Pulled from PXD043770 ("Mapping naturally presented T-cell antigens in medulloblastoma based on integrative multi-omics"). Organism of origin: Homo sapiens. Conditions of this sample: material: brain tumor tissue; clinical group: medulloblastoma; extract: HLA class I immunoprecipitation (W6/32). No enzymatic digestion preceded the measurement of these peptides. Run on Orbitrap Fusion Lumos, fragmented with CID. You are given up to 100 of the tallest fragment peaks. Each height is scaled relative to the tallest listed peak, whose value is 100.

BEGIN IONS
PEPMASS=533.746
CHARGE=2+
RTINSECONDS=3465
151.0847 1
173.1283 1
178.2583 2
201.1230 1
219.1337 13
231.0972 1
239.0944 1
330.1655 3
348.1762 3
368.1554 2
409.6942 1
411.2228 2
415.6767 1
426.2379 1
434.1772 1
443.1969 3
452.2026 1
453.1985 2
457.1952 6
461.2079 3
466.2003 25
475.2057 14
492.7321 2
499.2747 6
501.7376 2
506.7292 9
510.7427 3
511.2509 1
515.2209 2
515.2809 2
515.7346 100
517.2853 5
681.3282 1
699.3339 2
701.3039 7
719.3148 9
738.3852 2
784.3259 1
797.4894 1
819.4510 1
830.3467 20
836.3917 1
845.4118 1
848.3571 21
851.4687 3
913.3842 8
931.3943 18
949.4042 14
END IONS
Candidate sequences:
1) ETHFGFETV - 99%
Modified residues: none
Elemental formula: C49H67N11O16
Bond coverage: 6 of 8
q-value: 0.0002
Protein's organism: Homo sapiens
Precursor neutral mass: 1065.477 Da
Residues the ladder does not order: E1-T2, G5-F6
Annotated peaks: {"219.1337": "y2", "348.1762": "y3", "699.3339": "y6", "836.3917": "y7", "231.0972": "b2", "368.1554": "b3", "515.2209": "b4", "719.3148": "b6", "848.3571": "b7", "949.4042": "b8", "475.2057": "b8++", "201.1230": "y2-H2O", "330.1655": "y3-H2O", "681.3282": "y6-H2O", "409.6942": "y7-H2O++", "701.3039": "b6-H2O", "830.3467": "b7-H2O", "415.6767": "b7-H2O++", "931.3943": "b8-H2O", "466.2003": "b8-H2O++"}